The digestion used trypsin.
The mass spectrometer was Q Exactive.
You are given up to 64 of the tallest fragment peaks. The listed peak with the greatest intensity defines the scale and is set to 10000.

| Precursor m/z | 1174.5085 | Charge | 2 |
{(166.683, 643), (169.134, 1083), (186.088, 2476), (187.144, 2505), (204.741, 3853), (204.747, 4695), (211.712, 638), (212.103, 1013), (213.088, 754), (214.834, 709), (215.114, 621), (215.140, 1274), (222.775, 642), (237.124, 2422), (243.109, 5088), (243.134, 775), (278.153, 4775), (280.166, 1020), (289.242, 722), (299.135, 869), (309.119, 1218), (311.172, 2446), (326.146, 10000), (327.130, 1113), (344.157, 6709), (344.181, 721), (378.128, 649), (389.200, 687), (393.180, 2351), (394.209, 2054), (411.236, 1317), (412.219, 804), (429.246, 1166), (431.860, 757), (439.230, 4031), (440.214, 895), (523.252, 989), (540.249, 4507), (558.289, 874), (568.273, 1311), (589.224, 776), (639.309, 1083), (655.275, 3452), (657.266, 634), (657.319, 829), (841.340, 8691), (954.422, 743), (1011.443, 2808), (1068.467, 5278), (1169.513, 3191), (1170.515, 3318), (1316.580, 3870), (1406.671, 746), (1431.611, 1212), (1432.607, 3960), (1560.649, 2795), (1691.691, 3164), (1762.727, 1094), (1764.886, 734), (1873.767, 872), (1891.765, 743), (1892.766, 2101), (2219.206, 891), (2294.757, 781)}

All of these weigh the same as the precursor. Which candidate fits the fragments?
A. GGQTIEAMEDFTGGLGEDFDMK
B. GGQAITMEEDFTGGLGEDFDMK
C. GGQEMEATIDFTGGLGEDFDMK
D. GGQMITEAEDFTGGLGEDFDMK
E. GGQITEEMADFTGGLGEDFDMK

Candidate A.

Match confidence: 99%
Fragment ions:
- 186.088: internal GQ
- 187.144: internal TI-CO
- 215.114: a3
- 215.140: internal TI
- 243.109: b3
- 243.134: internal IE
- 278.153: y2
- 326.146: b4-H2O
- 327.130: b4-NH3
- 344.157: b4
- 344.181: internal TIE
- 378.128: internal DFD
- 393.180: y3
- 439.230: b5-H2O
- 440.214: b5-NH3
- 540.249: y4
- 568.273: b6-H2O
- 639.309: b7-H2O
- 655.275: y5
- 657.319: b7
- 841.340: y7
- 954.422: y8
- 1011.443: y9
- 1068.467: y10
- 1169.513: y11
- 1170.515: y11 isotope
- 1316.580: y12
- 1431.611: y13
- 1560.649: y14
- 1691.691: y15
- 1762.727: y16
- 1873.767: y17-H2O
- 1891.765: y17